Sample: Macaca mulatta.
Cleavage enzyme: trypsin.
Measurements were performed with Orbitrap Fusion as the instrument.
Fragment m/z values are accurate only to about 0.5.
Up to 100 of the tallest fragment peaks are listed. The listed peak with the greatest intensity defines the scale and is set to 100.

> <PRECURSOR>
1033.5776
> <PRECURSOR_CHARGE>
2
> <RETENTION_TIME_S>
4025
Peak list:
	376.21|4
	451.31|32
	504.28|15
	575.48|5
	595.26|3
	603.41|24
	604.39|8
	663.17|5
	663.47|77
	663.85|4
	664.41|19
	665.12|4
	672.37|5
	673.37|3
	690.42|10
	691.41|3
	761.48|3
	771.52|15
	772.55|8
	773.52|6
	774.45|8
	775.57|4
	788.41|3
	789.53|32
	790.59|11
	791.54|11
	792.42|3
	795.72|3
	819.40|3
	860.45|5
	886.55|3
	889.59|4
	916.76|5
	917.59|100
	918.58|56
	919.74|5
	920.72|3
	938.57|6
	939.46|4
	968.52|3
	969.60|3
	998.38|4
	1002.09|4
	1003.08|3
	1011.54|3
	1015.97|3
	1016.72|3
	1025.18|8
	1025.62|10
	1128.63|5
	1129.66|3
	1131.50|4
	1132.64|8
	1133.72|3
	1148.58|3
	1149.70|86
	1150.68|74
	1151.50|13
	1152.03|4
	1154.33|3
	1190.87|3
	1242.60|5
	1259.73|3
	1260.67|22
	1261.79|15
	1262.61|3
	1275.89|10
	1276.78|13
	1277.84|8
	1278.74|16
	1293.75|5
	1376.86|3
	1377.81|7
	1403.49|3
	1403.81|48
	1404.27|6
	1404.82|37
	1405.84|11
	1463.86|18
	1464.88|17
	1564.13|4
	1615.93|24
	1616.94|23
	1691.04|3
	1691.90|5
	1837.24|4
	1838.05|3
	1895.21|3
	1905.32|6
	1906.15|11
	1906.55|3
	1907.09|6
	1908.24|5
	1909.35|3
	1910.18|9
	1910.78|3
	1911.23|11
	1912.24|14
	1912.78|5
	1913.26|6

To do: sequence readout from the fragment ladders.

Precursor at m/z 1033.5776 and 2+, hence neutral mass 2065.141 Da.

y ladder as read from the C-terminus, with water plus a proton (19.018) as the base:
y1 451.31: +432.29 = K(+304.21)
y3 663.47: +212.16 = maybe D + P, or L/I + V; order not shown
y4 791.54: +128.07 = Q
y5 938.57: +147.03 = F
y7 1149.70: +211.13 = maybe N + P; order not shown
y9 1376.86: +227.16 = maybe A + R, or L/I + N, or Q + V; order not shown
y10 1463.86: +87.00 = S
y12 1691.04: +227.18 = maybe A + R, or L/I + N, or Q + V; order not shown
Spacing between the final y ion and MH+: 375.11 = A with the terminal +304.21

b series, read from the N-terminus, starting from a proton (1.007):
b1 376.21: +375.20 = A with the terminal +304.21
b2 504.28: +128.07 = Q
b3 603.41: +99.13 = V
b4 690.42: +87.01 = S
b5 789.53: +99.11 = V
b6 917.59: +128.06 = Q
b8 1128.63: +211.04 = maybe N + P; order not shown
b9 1275.89: +147.26 = F
b10 1403.81: +127.92 = Q
b12 1615.93: +212.12 = maybe D + P, or L/I + V; order not shown
From the last b ion to the whole peptide (MH+, less water): 432.21 = K(+304.21)

That gives (+304.21)-AQVSVQ[211.04 Da]FQ[212.12 Da]K(+304.21); these steps do not settle the rest.

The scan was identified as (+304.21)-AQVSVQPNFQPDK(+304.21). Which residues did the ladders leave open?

PN accounts for the 211.04 gap (calc. 211.096).
PD accounts for the 212.12 gap (calc. 212.080).
The peptide's calculated mass is 2065.145 Da.

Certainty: 99%
Marked peaks:
376.21  b1
451.31  y1
504.28  b2
603.41  b3
604.39  b3 isotope
663.47  y3
672.37  b4-H2O
690.42  b4
691.41  b4 isotope
761.48  a5
771.52  b5-H2O
774.45  y4-NH3
775.57  y4-NH3 isotope
789.53  b5
790.59  b5 isotope
791.54  y4
792.42  y4 isotope
889.59  a6
917.59  b6
918.58  b6 isotope
938.57  y5
939.46  y5 isotope
1128.63  b8
1129.66  b8 isotope
1132.64  y7-NH3
1133.72  y7-NH3 isotope
1149.70  y7
1150.68  y7 isotope
1259.73  y8-H2O
1260.67  y8-NH3
1261.79  y8-NH3 isotope
1275.89  b9
1376.86  y9
1403.81  b10
1463.86  y10
1464.88  y10 isotope
1615.93  b12
1616.94  b12 isotope
1691.04  y12